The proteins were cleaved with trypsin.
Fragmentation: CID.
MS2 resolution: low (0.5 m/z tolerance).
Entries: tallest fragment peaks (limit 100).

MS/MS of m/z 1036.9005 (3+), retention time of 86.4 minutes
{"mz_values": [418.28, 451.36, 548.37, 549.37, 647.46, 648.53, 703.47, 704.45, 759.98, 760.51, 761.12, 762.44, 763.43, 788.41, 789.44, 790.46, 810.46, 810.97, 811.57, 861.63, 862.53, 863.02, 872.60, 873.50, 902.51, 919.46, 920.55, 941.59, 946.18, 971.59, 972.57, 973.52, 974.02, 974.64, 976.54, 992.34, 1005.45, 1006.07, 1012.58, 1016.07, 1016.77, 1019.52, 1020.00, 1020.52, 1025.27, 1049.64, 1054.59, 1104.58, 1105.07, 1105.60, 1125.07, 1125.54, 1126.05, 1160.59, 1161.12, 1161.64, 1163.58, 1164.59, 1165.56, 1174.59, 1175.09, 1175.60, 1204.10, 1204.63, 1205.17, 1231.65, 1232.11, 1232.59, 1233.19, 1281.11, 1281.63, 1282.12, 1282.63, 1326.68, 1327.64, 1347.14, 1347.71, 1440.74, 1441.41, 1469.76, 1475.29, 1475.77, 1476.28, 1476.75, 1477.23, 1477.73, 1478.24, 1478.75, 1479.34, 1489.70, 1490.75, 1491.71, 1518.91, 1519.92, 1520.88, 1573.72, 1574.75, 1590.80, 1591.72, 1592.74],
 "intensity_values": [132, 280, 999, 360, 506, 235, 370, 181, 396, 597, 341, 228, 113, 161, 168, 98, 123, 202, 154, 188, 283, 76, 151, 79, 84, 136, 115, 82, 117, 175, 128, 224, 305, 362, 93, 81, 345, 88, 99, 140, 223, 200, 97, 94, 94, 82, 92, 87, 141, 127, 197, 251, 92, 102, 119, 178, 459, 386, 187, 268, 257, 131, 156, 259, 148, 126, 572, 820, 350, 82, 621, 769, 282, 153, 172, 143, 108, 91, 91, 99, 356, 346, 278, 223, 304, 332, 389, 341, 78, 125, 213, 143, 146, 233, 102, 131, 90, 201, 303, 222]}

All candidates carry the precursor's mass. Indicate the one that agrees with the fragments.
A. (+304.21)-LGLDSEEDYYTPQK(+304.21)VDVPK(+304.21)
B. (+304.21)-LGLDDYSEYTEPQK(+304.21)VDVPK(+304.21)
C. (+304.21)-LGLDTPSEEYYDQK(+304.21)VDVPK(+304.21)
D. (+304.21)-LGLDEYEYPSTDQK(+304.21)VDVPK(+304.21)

(+304.21)-LGLDSEEDYYTPQK(+304.21)VDVPK(+304.21) (A).

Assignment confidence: 0.99
Interpreted peaks: 548.37 is y2, 1281.63 is b17 2+, 1232.11 is b16 2+, 647.46 is y3, 1163.58 is b8, 759.98 is y8 2+, 1164.59 is b8 isotope, 703.47 is b4, 549.37 is y2 isotope, 974.02 is y11 2+, 451.36 is y1, 648.53 is y3 isotope, 762.44 is y4, 810.97 is y9 2+, 1590.80 is b11, 861.63 is y5, 704.45 is b4 isotope, 1204.10 is y15 2+, 1326.68 is b9, 1518.91 is y8, 919.46 is b6, 418.28 is b1, 1489.70 is b10, 763.43 is y4 isotope, 1160.59 is y14 2+